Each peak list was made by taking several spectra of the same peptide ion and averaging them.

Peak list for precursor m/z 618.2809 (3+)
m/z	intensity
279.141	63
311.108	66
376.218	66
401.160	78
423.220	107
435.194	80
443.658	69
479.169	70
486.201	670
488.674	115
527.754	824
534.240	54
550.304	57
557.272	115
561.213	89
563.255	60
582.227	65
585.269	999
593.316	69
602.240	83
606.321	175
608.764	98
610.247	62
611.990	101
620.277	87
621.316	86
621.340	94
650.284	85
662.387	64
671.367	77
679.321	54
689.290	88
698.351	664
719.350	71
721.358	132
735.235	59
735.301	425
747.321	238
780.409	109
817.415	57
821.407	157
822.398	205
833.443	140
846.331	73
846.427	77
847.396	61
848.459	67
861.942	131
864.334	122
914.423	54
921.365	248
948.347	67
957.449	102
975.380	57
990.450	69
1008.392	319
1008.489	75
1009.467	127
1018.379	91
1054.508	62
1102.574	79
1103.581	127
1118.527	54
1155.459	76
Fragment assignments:
- 585.27: b5+
- 486.20: b4+
- 698.35: b6+
- 735.30: y6+
- 1008.39: y9+
- 921.37: y8+
- 864.33: y7+
- 557.27: a5+
- 423.22: b7++
- 608.76: b11-NH3++
- 620.28: y5+
- 435.19: y3+
- 1155.46: y10+
- 846.33: y7-H2O+
- 563.26: y4+
- 914.42: b8-H2O+
- 1118.53: b10+
Leading candidate: HGYQVLFSGEN[Deamidated]GQC[Carbamidomethyl]QK (0.99)
Modified residues: deamidation on N11 and carbamidomethylation on C14; Molecular formula: C79H117N23O27S; Cleavages seen: 10 of 15

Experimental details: Origin (species): Zea mays. For these spectra the fragmentation method was CID.